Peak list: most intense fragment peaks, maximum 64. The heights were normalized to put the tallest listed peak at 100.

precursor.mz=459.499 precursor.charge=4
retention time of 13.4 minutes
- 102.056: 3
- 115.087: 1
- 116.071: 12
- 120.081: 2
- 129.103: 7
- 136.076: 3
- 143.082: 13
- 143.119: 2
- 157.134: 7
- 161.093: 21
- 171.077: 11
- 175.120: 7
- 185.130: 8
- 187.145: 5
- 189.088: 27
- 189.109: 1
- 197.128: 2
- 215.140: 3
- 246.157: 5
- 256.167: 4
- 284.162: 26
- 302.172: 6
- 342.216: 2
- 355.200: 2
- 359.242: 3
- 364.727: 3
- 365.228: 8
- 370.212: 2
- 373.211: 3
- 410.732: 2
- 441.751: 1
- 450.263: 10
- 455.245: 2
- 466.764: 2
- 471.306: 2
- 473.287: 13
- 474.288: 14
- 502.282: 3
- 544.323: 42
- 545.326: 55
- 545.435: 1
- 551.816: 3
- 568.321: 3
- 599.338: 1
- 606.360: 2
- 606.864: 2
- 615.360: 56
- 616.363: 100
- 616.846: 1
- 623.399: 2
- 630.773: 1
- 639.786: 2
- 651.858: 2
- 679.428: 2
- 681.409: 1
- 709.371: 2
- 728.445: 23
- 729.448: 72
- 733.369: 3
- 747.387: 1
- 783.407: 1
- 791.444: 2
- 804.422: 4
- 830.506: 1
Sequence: KAAFDAEVAKATAEKER
Match probability: 90%
Modifications: none | Share of listed intensity explained: 5% | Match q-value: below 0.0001
Interpreted peaks: y1 at 175.120; y7 at 804.422; y9 2+ at 502.282; y10 2+ at 551.816; imm. E at 102.056; imm. F at 120.081; y8 2+ at 466.764; prec-NH3 4+ at 455.245; y13 2+ at 709.371; y12 2+ at 651.858
Probably mixed in: STLAANLAR/2 at m/z 458.77, with b2 at 189.088; y2 at 246.157; b3 at 302.172; y3 at 359.242; b4 at 373.211; y4 at 473.287; y5 at 544.323; y6 at 615.360; y7 at 728.445

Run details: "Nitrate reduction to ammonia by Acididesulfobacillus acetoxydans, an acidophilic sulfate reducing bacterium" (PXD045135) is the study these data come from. The material is from Acididesulfobacillus acetoxydans. Conditions of this sample: strain: DSM 29876; material: cells; medium: anoxic basal medium with glycerol and yeast extract; time: mid-exponential phase; treatment: sulfate as electron acceptor (20 mM sulfate). Cleavage enzyme: trypsin. Peptides were fragmented with HCD and the spectra were recorded on Orbitrap Exploris 480.